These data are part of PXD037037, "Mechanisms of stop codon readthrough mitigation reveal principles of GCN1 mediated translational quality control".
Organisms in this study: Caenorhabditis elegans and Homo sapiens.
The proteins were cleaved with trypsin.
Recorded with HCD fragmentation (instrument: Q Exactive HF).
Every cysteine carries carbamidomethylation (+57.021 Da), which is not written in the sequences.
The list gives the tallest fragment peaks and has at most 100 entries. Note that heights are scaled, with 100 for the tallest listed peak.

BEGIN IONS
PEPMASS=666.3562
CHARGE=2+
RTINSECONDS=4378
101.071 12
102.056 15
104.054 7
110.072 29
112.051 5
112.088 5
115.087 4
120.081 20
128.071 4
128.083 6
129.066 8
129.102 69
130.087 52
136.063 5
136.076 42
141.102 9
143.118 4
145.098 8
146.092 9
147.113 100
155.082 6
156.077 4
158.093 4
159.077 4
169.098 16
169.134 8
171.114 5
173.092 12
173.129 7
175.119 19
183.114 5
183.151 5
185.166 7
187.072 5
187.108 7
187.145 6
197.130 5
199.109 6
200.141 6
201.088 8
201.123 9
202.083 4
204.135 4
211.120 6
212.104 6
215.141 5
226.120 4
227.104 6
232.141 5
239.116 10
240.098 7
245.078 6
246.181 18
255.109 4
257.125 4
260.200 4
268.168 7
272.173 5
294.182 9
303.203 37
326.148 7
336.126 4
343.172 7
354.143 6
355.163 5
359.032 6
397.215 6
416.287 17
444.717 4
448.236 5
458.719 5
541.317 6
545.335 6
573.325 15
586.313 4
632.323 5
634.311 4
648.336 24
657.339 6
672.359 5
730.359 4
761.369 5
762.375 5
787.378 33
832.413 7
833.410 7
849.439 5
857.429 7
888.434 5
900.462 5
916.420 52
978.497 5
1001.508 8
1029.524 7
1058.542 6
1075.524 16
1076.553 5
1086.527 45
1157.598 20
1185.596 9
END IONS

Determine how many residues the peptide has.
12 residues.

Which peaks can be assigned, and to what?
y1	147.113
y2	246.181
y3	303.203
y4	416.287
y5	545.335
y10++	573.325
b2	187.072
b3	343.172
b6	672.359
b7	787.378
b8	916.420
b8++	458.719
b10	1086.527
b11	1185.596
y1-H2O	129.102
y1-NH3	130.087
b3-NH3	326.148
a2	159.077
a11	1157.598
immonium E	102.056
immonium M	104.054
immonium R-NH3	112.088

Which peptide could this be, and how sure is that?
ADRVVMDEIGVK (firm)

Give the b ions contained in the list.
b2, b3, b6, b7, b8, b10 and b11.

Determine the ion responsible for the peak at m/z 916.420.
m/z 916.420 is assigned as b8, that is, the first 8 residues (ADRVVMDE), charge 1+.

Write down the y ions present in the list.
y1, y2, y3, y4, y5 and y10.